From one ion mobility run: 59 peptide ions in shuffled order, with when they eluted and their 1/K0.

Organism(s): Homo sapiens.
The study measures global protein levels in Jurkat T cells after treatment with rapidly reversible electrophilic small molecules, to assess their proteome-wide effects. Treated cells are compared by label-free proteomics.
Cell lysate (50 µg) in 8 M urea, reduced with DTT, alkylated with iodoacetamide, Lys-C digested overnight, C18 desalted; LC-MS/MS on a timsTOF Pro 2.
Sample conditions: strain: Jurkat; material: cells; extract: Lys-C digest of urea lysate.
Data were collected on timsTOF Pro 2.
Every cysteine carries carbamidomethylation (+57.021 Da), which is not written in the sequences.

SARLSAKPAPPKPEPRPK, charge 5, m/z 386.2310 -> 1/K0 0.716, RT 14.9 min
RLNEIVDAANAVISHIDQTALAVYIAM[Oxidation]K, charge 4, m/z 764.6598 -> 1/K0 0.992, RT 55.6 min
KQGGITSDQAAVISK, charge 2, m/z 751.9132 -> 1/K0 0.992, RT 20.4 min
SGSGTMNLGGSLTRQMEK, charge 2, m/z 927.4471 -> 1/K0 1.133, RT 27.9 min
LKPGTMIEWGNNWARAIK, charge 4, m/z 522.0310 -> 1/K0 0.768, RT 36.8 min
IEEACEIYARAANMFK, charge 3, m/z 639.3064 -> 1/K0 0.911, RT 38.7 min
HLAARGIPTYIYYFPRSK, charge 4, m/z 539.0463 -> 1/K0 0.829, RT 31.6 min
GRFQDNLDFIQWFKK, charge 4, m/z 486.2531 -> 1/K0 0.759, RT 40.9 min
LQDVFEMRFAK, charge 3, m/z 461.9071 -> 1/K0 0.761, RT 34.3 min
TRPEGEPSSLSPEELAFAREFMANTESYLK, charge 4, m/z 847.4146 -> 1/K0 1.027, RT 46.7 min
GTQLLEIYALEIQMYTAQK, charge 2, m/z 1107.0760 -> 1/K0 1.269, RT 50.8 min
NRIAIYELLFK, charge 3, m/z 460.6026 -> 1/K0 0.743, RT 41.8 min
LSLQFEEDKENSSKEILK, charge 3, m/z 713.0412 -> 1/K0 0.965, RT 29.0 min
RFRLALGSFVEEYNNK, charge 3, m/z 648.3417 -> 1/K0 0.860, RT 35.0 min
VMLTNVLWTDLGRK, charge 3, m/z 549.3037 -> 1/K0 0.787, RT 41.1 min
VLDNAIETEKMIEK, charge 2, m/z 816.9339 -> 1/K0 1.090, RT 28.9 min
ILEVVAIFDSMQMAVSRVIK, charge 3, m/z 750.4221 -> 1/K0 0.986, RT 36.9 min
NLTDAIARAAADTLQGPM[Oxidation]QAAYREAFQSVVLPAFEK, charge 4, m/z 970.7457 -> 1/K0 1.129, RT 51.8 min
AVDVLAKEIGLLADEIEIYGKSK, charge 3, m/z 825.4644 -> 1/K0 1.076, RT 52.1 min
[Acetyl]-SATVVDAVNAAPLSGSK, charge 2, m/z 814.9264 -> 1/K0 1.078, RT 36.9 min
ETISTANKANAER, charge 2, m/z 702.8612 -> 1/K0 0.977, RT 27.6 min
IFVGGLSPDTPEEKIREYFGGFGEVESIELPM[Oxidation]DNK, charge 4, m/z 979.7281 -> 1/K0 0.914, RT 46.9 min
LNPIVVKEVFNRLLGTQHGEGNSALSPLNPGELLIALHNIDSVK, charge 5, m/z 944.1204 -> 1/K0 1.112, RT 53.6 min
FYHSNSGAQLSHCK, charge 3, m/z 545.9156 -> 1/K0 0.824, RT 16.0 min
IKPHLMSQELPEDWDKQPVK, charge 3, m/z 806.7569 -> 1/K0 0.948, RT 28.5 min
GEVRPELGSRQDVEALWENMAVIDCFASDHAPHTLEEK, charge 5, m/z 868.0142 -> 1/K0 1.054, RT 44.5 min
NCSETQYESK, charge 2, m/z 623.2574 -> 1/K0 0.864, RT 14.2 min
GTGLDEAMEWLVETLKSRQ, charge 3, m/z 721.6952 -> 1/K0 0.927, RT 53.8 min
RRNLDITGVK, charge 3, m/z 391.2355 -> 1/K0 0.727, RT 18.7 min
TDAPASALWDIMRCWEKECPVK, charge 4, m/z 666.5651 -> 1/K0 0.879, RT 47.3 min
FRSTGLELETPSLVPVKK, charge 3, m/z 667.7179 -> 1/K0 0.961, RT 32.2 min
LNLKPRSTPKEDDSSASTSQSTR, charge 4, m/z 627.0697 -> 1/K0 0.853, RT 16.7 min
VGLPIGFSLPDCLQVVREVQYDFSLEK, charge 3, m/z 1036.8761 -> 1/K0 1.050, RT 54.7 min
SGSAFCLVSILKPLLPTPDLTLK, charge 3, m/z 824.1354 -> 1/K0 0.944, RT 53.6 min
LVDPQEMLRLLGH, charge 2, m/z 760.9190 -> 1/K0 1.029, RT 44.7 min
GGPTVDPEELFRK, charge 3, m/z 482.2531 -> 1/K0 0.735, RT 32.8 min
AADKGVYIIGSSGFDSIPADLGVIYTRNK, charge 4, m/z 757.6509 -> 1/K0 1.004, RT 42.7 min
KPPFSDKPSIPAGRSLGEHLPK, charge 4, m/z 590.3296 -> 1/K0 0.892, RT 25.7 min
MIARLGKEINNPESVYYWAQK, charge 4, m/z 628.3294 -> 1/K0 0.858, RT 33.0 min
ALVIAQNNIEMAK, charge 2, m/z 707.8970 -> 1/K0 1.015, RT 30.9 min
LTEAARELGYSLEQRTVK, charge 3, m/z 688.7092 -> 1/K0 0.941, RT 29.2 min
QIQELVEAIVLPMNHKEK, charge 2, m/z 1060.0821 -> 1/K0 1.248, RT 40.4 min
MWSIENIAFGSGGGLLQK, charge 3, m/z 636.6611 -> 1/K0 0.903, RT 47.3 min
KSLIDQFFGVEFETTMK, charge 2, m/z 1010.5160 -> 1/K0 1.157, RT 47.2 min
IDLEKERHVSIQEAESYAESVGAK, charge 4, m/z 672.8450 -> 1/K0 0.915, RT 33.2 min
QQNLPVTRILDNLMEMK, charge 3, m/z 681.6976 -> 1/K0 0.942, RT 48.9 min
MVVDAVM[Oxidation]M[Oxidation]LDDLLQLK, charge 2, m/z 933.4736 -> 1/K0 1.145, RT 51.6 min
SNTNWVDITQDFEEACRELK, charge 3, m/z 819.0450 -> 1/K0 0.942, RT 44.1 min
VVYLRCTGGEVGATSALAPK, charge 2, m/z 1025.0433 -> 1/K0 1.164, RT 28.9 min
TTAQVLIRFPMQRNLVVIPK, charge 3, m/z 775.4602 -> 1/K0 0.969, RT 38.2 min
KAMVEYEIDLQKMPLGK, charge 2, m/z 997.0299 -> 1/K0 1.197, RT 34.1 min
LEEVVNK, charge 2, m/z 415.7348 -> 1/K0 0.737, RT 18.0 min
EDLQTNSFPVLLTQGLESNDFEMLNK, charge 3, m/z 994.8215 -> 1/K0 1.041, RT 50.6 min
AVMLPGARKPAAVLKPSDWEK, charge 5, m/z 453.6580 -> 1/K0 0.805, RT 28.7 min
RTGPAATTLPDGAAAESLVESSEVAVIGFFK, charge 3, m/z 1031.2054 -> 1/K0 1.055, RT 53.4 min
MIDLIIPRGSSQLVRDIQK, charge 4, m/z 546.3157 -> 1/K0 0.797, RT 36.8 min
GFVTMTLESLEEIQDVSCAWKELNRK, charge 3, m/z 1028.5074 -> 1/K0 1.105, RT 51.9 min
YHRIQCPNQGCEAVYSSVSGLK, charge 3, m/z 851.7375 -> 1/K0 0.946, RT 26.6 min
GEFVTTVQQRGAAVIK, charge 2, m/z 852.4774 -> 1/K0 1.105, RT 28.2 min